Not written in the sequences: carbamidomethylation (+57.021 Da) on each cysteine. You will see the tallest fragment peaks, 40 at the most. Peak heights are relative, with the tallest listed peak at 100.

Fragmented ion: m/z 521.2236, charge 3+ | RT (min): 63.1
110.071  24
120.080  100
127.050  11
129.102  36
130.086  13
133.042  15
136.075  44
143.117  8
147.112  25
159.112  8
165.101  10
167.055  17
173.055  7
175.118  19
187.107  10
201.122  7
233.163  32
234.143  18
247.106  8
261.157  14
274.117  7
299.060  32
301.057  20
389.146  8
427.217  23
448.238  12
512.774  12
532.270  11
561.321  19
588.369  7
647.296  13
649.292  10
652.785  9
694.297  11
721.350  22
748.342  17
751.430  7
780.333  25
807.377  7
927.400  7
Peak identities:
- y1, 175.118
- y5, 694.297
- y6, 807.377
- y11^2+, 652.785
- y7-17, 927.400
- a1, 133.042
- imm. H, 110.071
Possible identities:
  CPGESSHICDMIR: 90%
PTMs: only the fixed ones | Molecular formula: C61H100N20O22S3 | Intensity explained: 13% | Cleavages seen: 4 of 12 | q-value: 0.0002 | Residues the ladder does not order: C1-P2, G3-H7, C9-I12

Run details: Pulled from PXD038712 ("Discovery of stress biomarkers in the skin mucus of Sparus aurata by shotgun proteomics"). Source organism: Sparus aurata. Recorded for this sample: material: skin mucus; treatment: hypoxia. The protein sample was treated with trypsin for digestion. Measurements were performed with Q Exactive as the instrument.